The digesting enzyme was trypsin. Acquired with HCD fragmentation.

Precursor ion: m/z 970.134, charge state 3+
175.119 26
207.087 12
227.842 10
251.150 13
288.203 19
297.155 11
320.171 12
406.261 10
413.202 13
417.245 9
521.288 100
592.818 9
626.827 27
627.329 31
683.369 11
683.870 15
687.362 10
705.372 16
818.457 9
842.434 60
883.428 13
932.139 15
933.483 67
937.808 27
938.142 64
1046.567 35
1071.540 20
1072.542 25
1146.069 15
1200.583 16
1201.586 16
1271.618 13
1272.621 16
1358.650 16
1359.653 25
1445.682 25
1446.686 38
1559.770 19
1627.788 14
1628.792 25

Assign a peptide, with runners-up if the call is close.
1. (tmtpro)-TDPSLDLHS(ph)LSSAETQPAQEELR (prob. 0.99)

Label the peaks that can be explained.
b2: 521.288
b6: 933.483
y7: 842.434
y13 M+1: 1446.686
b7: 1046.567
b9-H3PO4(2+) M+1: 627.329
b9-H3PO4(2+): 626.827
y1: 175.119
y12 M+1: 1359.653
y13: 1445.682
y9 M+1: 1072.542
y15-H3PO4 M+1: 1628.792
y9: 1071.540
y2: 288.203
y10 M+1: 1201.586
b4: 705.372
y10: 1200.583
y12: 1358.650
y11 M+1: 1272.621
b10-H3PO4(2+) M+1: 683.870
y15-H3PO4: 1627.788
int(DPSL): 413.202
int(LH): 251.150
y11: 1271.618
b10-H3PO4(2+): 683.369
int(QPA): 297.155
b1: 406.261
b4-H2O: 687.362
b5: 818.457
y3: 417.245

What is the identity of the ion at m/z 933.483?
m/z 933.483 = b6; the first 6 residues (TDPSLD), charge 1+.